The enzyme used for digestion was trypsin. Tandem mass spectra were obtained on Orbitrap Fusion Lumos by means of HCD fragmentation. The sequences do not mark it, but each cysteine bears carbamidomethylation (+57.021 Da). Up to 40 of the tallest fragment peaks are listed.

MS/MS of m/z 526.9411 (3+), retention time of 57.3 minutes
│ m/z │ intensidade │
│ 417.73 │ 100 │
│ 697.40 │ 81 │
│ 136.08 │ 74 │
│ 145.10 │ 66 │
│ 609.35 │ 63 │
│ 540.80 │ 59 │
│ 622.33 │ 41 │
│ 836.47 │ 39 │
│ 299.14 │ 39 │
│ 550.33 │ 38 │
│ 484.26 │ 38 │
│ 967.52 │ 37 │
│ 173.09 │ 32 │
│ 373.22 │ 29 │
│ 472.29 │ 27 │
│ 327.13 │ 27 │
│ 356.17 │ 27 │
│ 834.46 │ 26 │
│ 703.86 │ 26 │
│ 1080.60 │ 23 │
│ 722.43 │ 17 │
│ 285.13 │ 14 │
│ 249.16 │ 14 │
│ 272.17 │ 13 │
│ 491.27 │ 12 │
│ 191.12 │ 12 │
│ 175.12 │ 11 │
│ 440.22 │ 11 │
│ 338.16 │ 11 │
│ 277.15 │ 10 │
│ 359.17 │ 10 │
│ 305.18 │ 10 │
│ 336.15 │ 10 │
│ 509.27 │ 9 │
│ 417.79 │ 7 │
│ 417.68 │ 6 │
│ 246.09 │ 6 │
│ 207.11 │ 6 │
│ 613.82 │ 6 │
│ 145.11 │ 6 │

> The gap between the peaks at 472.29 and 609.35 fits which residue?
Subtraction gives 137.06, which matches the residue mass of histidine (H) (137.06).

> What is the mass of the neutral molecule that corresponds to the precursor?
Neutral mass = 3 × (m/z − 1.00728) = 1577.801 Da.

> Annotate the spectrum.
136.08	imm. Y
145.10	a2
173.09	b2
175.12	y1
246.09	internal MN
249.16	internal YL-CO
272.17	y2
277.15	internal YL
299.14	internal YY-CO
305.18	y5 2+
327.13	internal YY
336.15	b3
359.17	internal LMN
373.22	y3
440.22	internal YYL
472.29	y4
484.26	y8 2+
540.80	y9 2+
609.35	y5
613.82	y10-NH3 2+
622.33	y10 2+
703.86	y11 2+
722.43	y6
836.47	y7
967.52	y8
1080.60	y9

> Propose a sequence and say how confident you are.
TAYYLMNIHVTPR
Posterior probability: 99%
Likely also present: AFHFYLVR, charge 2, m/z 526.79; its peaks: b3 356.17, y4 550.33, y5 697.40, y6 834.46